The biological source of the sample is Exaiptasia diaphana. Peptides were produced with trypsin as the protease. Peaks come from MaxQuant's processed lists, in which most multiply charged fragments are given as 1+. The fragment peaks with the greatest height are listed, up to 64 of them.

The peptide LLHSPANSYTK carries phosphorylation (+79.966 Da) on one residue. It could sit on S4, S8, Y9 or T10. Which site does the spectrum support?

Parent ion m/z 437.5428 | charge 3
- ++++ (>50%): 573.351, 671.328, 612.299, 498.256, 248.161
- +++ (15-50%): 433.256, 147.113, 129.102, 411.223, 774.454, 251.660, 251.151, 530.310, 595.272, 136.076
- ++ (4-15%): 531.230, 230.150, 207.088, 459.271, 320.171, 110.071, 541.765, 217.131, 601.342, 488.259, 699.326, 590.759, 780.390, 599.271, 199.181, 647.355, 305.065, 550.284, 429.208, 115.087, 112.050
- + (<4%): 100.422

The modification lies on S4, hence LLHS(+79.97)PANSYTK. Supporting ion data: y4 at 498.256, b4 at 531.230 and y5 at 612.299. Fit: S4, not S8. Looking at y3 at 411.223, y4 at 498.256 and y5 at 612.299, the match is with S4, not with Y9. The ions y2 at 248.161, y4 at 498.256 and y5 at 612.299 fit S4 and not T10.

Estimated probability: 99%
Annotated peaks: y1 at 147.113; y2 at 248.161; y3 at 411.223; y4 at 498.256; y5 at 612.299; y7 at 780.390; y10 2+ at 599.271; b4 at 531.230; b6 at 699.326; y1-H2O at 129.102; y2-H2O at 230.150; y5-NH3 at 595.272; y10-H3PO4 2+ at 550.284; y10-NH3 2+ at 590.759; b4-H3PO4 at 433.256; b4-H3PO4 2+ at 217.131; b5-H3PO4 at 530.310; b6-H3PO4 at 601.342; a2 at 199.181; a6 at 671.328; int LH at 251.151; int HS(+79.97) at 305.065; H immonium at 110.071; Y immonium at 136.076